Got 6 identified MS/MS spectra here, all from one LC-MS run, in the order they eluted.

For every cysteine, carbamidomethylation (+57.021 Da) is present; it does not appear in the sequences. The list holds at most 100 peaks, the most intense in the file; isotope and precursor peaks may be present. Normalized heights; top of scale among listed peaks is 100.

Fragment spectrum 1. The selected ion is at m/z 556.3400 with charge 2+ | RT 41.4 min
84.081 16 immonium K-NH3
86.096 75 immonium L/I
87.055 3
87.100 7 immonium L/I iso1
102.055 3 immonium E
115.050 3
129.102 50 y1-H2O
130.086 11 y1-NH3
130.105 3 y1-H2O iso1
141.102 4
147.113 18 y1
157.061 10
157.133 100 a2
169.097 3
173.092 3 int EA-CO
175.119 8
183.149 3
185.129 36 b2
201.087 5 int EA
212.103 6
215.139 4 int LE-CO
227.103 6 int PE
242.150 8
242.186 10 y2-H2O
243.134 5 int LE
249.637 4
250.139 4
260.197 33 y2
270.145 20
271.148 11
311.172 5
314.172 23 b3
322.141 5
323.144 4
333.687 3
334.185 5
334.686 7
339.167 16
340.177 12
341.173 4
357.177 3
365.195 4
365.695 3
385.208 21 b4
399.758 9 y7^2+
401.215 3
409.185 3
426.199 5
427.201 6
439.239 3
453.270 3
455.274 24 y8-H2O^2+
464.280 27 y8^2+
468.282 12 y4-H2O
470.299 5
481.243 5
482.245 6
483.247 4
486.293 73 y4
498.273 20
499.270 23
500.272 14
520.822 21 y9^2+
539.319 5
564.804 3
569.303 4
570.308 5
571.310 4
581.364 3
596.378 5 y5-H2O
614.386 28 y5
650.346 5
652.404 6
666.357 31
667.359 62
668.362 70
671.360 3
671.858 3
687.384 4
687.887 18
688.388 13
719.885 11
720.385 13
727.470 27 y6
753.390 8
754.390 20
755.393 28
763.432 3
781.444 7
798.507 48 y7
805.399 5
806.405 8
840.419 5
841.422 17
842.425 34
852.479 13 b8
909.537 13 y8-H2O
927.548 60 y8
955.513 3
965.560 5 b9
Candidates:
1. ALEALKPELK, very high, 99%
Precursor mass error: +0.5 ppm | Share of listed intensity explained: 55% | Observed mass: 1110.665 Da

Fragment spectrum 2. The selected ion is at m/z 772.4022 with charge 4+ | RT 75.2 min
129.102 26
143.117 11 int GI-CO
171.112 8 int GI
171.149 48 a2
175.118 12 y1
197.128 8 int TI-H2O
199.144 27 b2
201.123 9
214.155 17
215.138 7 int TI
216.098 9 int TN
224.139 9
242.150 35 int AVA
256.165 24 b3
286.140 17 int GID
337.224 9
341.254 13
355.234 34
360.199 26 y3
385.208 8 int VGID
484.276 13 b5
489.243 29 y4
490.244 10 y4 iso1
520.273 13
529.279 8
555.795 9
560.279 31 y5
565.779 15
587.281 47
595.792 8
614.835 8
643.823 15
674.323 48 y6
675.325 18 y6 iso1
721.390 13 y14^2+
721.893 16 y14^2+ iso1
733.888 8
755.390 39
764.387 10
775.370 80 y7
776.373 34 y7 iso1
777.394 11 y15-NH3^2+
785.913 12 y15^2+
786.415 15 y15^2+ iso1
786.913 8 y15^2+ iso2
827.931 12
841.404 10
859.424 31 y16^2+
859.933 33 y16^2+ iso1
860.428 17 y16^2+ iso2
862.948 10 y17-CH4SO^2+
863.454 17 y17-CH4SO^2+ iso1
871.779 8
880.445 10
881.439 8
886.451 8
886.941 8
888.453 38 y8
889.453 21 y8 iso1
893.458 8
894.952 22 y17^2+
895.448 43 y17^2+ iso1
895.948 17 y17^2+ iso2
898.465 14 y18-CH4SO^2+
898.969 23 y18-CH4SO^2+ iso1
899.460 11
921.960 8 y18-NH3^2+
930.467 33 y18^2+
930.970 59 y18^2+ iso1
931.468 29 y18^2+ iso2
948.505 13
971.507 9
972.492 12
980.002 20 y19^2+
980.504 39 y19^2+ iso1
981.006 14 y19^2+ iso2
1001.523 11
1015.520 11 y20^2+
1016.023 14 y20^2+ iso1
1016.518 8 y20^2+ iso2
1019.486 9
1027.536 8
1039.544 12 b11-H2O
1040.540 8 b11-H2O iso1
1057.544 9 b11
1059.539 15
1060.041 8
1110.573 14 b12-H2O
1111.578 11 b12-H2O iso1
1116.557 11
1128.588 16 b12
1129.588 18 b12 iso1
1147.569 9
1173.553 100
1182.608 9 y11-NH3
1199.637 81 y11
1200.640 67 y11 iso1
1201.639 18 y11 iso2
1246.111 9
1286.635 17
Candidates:
1. VVGIDLGTTNSAVAAM[Oxidation]EGGKPTIITNAEGQR, very high, 99%
Precursor mass error: +2.7 ppm | Share of listed intensity explained: 69% | Observed mass: 3085.580 Da

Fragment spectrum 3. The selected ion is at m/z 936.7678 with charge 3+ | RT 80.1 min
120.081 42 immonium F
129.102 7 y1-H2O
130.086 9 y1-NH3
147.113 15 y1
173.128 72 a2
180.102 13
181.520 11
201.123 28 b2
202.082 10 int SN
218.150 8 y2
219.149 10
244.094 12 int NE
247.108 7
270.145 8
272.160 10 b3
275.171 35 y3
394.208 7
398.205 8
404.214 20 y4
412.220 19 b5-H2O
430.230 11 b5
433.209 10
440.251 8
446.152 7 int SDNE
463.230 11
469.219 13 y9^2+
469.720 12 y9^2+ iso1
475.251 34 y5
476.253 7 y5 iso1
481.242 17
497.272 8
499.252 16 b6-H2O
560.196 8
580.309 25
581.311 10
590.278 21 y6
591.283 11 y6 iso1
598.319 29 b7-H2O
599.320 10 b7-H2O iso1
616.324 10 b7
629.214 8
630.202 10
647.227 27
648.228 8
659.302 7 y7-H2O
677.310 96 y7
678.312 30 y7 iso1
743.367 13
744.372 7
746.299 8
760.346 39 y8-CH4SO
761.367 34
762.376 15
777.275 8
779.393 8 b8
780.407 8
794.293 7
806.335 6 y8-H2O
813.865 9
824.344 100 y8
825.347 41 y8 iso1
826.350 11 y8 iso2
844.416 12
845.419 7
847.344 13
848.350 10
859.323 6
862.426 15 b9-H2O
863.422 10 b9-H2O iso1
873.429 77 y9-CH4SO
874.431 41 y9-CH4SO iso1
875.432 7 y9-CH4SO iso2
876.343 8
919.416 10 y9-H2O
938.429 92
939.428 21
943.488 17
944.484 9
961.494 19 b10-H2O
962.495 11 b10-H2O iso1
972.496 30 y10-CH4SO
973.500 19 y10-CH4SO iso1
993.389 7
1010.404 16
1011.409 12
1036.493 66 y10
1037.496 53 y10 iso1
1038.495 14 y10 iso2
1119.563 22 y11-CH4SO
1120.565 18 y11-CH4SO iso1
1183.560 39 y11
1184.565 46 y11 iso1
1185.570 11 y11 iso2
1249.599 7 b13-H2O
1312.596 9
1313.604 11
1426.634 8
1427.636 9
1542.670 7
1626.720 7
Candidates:
1. SLAGTSVYTVSNSDNEFVLM[Oxidation]SDAEGAK, very high, 99%
Precursor mass error: +0.3 ppm | Share of listed intensity explained: 69% | Protein match: Protein TIC 22, chloroplastic (TIC22, Q9ZST9) | Observed mass: 2807.282 Da

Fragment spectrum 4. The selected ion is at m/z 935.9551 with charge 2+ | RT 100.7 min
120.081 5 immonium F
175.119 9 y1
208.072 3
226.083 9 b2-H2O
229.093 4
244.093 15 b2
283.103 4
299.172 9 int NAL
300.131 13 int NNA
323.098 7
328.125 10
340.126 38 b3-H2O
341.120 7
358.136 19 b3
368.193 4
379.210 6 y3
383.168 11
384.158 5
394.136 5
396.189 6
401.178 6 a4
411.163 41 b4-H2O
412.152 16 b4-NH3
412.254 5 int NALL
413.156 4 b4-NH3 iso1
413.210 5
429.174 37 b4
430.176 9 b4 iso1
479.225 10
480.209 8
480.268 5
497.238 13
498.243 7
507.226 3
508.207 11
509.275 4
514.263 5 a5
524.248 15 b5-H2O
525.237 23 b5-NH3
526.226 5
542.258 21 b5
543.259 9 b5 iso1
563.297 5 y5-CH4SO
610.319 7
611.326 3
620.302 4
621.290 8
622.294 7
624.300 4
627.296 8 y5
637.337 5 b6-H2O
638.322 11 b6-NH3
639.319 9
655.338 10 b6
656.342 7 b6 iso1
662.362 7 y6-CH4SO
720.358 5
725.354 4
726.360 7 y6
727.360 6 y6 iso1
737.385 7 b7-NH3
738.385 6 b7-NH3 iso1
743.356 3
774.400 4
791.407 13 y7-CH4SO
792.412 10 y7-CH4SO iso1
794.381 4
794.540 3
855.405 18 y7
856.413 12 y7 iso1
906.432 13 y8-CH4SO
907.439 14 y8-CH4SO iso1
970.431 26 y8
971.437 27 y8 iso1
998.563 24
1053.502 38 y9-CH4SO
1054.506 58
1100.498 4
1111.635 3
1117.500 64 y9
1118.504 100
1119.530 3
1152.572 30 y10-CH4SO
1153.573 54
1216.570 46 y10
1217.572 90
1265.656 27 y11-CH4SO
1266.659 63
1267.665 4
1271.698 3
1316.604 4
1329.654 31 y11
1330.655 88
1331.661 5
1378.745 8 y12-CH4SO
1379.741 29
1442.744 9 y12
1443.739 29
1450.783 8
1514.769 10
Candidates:
1. ENNALLVFDEVM[Oxidation]TGFR, very high, 99%
Precursor mass error: +1.4 ppm | Share of listed intensity explained: 50% | Protein match: glutamate-1-semialdehyde 2,1-aminomutase (KIW84_050033, A0A9D4WIQ7) | Observed mass: 1869.896 Da

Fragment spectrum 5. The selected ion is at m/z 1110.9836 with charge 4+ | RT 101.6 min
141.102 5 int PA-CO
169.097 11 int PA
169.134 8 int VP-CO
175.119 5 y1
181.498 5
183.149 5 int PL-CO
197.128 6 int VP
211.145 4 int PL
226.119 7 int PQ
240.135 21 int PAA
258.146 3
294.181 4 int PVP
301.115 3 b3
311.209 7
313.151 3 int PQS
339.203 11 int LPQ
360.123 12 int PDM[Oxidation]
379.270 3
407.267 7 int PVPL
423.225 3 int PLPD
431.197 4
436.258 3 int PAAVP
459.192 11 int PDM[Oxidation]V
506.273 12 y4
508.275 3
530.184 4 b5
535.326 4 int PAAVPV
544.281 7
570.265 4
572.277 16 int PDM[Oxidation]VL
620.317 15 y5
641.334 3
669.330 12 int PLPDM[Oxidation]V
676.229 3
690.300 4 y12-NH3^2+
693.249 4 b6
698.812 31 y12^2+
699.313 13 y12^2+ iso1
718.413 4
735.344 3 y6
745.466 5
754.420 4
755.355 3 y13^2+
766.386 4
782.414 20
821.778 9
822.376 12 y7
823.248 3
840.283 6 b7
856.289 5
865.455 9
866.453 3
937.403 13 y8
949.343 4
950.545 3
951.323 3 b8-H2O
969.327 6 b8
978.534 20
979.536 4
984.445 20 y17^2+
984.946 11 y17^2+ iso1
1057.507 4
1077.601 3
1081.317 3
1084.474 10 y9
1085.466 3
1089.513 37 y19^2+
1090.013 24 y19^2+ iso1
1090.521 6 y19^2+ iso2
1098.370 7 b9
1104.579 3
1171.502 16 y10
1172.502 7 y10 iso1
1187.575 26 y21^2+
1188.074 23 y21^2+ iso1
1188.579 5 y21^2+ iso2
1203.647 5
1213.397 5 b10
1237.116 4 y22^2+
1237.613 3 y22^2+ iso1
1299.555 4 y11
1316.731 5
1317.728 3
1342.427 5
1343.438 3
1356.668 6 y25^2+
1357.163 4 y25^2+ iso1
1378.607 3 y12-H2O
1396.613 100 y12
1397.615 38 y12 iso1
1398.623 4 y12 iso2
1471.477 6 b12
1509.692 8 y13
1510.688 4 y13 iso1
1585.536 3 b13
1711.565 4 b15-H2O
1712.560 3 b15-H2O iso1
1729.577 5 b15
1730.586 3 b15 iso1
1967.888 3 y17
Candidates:
1. NGENDYM[Oxidation]EEDEENGSPAAVPVPLPDM[Oxidation]VLPQSFDSDNPAYR, very high, 99%
Precursor mass error: +2.1 ppm | Share of listed intensity explained: 80% | Observed mass: 4439.905 Da

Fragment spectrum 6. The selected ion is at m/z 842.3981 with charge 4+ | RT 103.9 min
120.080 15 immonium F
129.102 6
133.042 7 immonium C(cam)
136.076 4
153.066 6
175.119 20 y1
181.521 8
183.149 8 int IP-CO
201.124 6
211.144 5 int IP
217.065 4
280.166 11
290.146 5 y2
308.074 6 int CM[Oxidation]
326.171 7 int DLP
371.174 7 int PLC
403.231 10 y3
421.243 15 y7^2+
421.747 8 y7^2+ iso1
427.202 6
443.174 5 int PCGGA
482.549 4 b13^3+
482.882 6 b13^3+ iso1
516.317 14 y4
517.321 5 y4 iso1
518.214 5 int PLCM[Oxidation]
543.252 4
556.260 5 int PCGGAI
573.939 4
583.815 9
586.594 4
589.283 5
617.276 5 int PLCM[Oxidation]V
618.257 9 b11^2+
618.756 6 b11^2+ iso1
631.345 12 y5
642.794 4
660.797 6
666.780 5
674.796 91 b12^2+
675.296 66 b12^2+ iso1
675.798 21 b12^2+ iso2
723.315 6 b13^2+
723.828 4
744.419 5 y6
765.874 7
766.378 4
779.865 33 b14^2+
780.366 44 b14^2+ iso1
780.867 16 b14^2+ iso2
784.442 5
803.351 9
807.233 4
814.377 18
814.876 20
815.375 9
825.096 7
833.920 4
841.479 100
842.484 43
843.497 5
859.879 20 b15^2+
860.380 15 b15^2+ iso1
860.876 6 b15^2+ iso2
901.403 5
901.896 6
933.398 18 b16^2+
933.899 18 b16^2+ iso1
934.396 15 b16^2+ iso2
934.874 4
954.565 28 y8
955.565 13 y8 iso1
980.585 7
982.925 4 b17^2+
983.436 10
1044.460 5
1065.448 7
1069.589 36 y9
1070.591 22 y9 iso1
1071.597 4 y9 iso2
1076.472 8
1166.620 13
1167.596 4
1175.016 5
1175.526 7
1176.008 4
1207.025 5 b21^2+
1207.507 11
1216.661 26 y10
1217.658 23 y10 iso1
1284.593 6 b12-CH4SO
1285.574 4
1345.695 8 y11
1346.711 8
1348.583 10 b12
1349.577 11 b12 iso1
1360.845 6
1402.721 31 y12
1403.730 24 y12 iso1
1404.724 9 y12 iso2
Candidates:
1. KM[Oxidation]DNCKPCGGAIPLCM[Oxidation]VGEFDLPLDIIDR, very high, 99%
Precursor mass error: +1.4 ppm | Share of listed intensity explained: 65% | Protein match: Geranylgeranyl diphosphate reductase, chloroplastic (KIW84_041657, A0A9D4XD85) | Observed mass: 3365.563 Da

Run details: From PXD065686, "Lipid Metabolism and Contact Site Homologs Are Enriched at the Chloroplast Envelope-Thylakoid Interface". Source species: Lathyrus oleraceus. Pea chloroplasts were lysed, and membranes were separated on discontinuous then continuous sucrose gradients. Fractions were TCA-precipitated, gel-loaded and digested in-gel with trypsin. Peptides were run by nano-LC-MS/MS on a CSH C18 column with an Orbitrap Eclipse and searched with Mascot. Recorded for this sample: material: chloroplast membrane fraction; extract: sucrose gradient membrane fraction, in-gel tryptic digest. Protein digestion was performed with trypsin. Acquired on Orbitrap Eclipse.